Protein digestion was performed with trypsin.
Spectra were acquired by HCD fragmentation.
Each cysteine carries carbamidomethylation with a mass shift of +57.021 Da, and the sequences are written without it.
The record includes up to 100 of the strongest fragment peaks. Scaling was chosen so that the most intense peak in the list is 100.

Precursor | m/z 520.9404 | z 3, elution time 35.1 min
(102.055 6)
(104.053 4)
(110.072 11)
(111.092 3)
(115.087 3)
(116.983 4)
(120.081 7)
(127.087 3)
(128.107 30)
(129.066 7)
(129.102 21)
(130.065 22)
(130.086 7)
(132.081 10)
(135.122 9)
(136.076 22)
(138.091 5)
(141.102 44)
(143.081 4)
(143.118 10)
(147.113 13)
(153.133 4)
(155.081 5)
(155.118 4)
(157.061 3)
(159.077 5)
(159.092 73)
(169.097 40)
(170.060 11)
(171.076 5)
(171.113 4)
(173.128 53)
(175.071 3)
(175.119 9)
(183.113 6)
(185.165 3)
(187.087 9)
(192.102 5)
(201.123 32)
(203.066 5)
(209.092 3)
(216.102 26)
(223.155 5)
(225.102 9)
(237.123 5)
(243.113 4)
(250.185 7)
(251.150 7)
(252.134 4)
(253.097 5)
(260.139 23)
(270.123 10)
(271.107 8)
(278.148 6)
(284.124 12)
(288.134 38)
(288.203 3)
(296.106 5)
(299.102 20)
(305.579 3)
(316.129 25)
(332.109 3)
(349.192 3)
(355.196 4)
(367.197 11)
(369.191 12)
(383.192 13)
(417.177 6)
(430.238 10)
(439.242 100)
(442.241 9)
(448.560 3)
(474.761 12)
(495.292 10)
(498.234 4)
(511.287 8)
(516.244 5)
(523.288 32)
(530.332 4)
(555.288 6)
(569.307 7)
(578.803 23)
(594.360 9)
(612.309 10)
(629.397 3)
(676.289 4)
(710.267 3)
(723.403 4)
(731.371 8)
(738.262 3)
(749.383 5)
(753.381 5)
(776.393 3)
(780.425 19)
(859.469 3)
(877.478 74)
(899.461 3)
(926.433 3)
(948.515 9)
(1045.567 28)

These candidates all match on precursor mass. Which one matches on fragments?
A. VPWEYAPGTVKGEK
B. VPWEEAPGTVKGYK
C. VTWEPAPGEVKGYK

C

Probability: 99%
Matched peaks:
| m/z | ion |
|---|---|
| 102.055 | E immonium |
| 127.087 | internal-PG-CO |
| 129.102 | y1-H2O |
| 130.086 | y1-NH3 |
| 136.076 | Y immonium |
| 141.102 | internal-PA-CO |
| 147.113 | y1 |
| 155.081 | internal-PG |
| 159.092 | W immonium |
| 169.097 | internal-PA |
| 173.128 | a2 |
| 183.113 | b2-H2O |
| 201.123 | b2 |
| 260.139 | internal-TW-CO |
| 270.123 | internal-TW-H2O |
| 284.124 | internal-PGE |
| 288.134 | internal-TW |
| 316.129 | internal-WE |
| 367.197 | y3 |
| 369.191 | b3-H2O |
| 383.192 | internal-PGEV |
| 417.177 | internal-TWE |
| 430.238 | y8-H2O++ |
| 439.242 | y8++ |
| 474.761 | y9++ |
| 495.292 | y4 |
| 498.234 | b4-H2O |
| 511.287 | internal-PGEVK |
| 516.244 | b4 |
| 523.288 | y10++ |
| 578.803 | y11-H2O++ |
| 594.360 | y5 |
| 723.403 | y6 |
| 731.371 | y13++ |
| 780.425 | y7 |
| 859.469 | y8-H2O |
| 877.478 | y8 |
| 948.515 | y9 |
| 1045.567 | y10 |